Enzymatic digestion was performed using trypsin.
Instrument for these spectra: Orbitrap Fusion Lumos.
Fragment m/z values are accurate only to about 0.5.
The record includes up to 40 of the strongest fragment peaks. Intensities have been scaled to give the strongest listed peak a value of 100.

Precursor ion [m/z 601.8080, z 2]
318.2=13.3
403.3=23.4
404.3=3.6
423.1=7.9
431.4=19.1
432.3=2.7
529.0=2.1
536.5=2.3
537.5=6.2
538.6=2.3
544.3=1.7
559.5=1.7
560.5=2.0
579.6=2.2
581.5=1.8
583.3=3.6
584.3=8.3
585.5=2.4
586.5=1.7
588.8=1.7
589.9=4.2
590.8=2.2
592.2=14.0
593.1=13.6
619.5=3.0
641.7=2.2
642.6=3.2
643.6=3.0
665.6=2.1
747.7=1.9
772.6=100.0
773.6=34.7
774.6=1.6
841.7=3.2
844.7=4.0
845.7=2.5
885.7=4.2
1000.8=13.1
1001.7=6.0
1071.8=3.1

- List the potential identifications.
  1. MADIPDVNLSK, 99%

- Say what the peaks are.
  318.2 b3, 403.3 a4, 431.4 b4, 432.3 b4 M+1, 536.5 y10²⁺, 772.6 y7, 773.6 y7 M+1, 885.7 y8, 1000.8 y9, 1001.7 y9 M+1, 1071.8 y10

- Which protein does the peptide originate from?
  phosphoglucomutase (alpha-D-glucose-1,6-bisphosphate-dependent) (SELMODRAFT_81154, D8R0Q3), residues 166 to 176; the same sequence is also encoded elsewhere (other genes: 1).

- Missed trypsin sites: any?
  No site was missed.

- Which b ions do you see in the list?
  b3 and b4.